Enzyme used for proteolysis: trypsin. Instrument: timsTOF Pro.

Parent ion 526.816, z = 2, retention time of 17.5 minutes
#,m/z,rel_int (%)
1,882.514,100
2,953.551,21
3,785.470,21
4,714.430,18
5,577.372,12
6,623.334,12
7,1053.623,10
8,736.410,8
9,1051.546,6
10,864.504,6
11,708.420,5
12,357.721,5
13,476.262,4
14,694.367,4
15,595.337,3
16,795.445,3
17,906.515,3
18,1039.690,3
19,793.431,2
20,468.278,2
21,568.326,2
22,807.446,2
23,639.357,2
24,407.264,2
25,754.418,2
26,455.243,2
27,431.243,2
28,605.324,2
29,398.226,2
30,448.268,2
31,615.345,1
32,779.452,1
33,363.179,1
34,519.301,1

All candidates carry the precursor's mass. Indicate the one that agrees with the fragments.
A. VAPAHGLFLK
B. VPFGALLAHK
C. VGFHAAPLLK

Choice A (VAPAHGLFLK). Matching the b and y ions to the spectrum gives 10 for A, 2 for B and 3 for C.

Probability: 99%
Marked peaks: 357.721 (y6^2), 363.179 (PAHG internal), 407.264 (y3), 448.268 (a5), 455.243 (HGLF internal), 476.262 (b5), 577.372 (y5), 714.430 (y6), 785.470 (y7), 793.431 (b8), 882.514 (y8), 906.515 (b9), 953.551 (y9)